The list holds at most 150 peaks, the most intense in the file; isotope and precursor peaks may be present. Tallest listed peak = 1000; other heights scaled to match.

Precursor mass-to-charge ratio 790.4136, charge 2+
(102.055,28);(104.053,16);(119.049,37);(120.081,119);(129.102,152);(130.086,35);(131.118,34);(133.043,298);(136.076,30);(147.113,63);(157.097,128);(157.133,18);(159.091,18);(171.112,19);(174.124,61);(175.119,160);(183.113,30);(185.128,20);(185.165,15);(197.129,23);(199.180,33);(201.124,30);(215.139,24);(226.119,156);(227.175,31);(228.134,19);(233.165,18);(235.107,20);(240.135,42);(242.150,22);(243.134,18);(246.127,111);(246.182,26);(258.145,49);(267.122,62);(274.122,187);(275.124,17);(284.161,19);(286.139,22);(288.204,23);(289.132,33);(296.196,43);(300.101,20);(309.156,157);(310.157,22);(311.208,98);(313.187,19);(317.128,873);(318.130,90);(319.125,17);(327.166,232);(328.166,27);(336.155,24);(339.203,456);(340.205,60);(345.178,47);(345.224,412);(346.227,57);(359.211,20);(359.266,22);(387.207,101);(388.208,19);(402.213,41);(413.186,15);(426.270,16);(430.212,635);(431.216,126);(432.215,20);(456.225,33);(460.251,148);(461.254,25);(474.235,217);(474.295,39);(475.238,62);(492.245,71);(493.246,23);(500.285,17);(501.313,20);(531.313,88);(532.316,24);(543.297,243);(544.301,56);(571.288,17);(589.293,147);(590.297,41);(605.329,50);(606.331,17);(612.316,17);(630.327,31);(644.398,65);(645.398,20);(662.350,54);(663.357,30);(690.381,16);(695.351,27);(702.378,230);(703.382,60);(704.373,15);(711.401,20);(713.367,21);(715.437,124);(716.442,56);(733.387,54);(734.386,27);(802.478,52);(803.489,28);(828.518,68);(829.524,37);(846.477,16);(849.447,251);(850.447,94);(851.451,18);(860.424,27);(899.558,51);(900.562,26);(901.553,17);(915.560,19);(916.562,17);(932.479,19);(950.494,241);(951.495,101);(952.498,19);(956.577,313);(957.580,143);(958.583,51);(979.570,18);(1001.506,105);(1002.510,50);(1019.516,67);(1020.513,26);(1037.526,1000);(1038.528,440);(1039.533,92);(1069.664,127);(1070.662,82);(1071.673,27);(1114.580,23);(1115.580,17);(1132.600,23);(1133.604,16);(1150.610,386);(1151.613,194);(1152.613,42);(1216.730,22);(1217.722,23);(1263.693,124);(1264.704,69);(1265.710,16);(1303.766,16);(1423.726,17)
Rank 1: [+43.0058]-LC[+57.0215]LISTFLEDGIR - high
Modifications: carbamylation on the N-terminus and carbamidomethylation on C2
Formula: C69H114N18O22S
Calculated mass: 1578.8076 Da
Bonds covered: 12 of 12
Source protein: Surfeit locus protein 4 (SURF4, O15260)
Species: Homo sapiens
Order not fixed by the main ion series: none
Fragment matches:
m/z 102.055: imm. E
m/z 120.081: imm. F
m/z 129.102: a1
m/z 133.043: imm. C(cam)
m/z 157.097: b1
m/z 171.112: internal GI
m/z 175.119: y1
m/z 183.113: internal IS-H2O
m/z 199.180: internal LI-CO
m/z 201.124: internal IS
m/z 215.139: internal LE-CO
m/z 227.175: internal LI
m/z 243.134: internal LE
m/z 246.127: internal C[+57.0215]L-CO
m/z 274.122: internal C[+57.0215]L
m/z 275.124: internal C[+57.0215]L+i
m/z 286.139: internal DGI
m/z 288.204: y2
m/z 289.132: a2
m/z 317.128: b2
m/z 318.130: b2+i
m/z 336.155: internal STF
m/z 345.224: y3
m/z 346.227: y3+i
m/z 387.207: internal C[+57.0215]LI
m/z 388.208: internal C[+57.0215]LI+i
m/z 402.213: a3
m/z 430.212: b3
m/z 431.216: b3+i
m/z 432.215: b3+2i
m/z 460.251: y4
m/z 461.254: y4+i
m/z 474.235: internal C[+57.0215]LIS
m/z 475.238: internal C[+57.0215]LIS+i
m/z 543.297: b4
m/z 544.301: b4+i
m/z 571.288: y5-H2O
m/z 589.293: y5
m/z 590.297: y5+i
m/z 612.316: b5-H2O
m/z 630.327: b5
m/z 702.378: y6
m/z 703.382: y6+i
m/z 713.367: b6-H2O
m/z 849.447: y7
m/z 850.447: y7+i
m/z 851.451: y7+2i
m/z 932.479: y8-H2O
m/z 950.494: y8
m/z 951.495: y8+i
m/z 952.498: y8+2i
m/z 1019.516: y9-H2O
m/z 1020.513: y9-H2O+i
m/z 1037.526: y9
m/z 1038.528: y9+i
m/z 1039.533: y9+2i
m/z 1132.600: y10-H2O
m/z 1133.604: y10-H2O+i
m/z 1150.610: y10
m/z 1151.613: y10+i
m/z 1152.613: y10+2i
m/z 1263.693: y11
m/z 1264.704: y11+i
m/z 1265.710: y11+2i
m/z 1423.726: y12

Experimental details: Source species: Homo sapiens. Recorded for this sample: material: cell line; strain: KURAMOCHI. Protease used: trypsin. The technique used to fragment the peptides was HCD.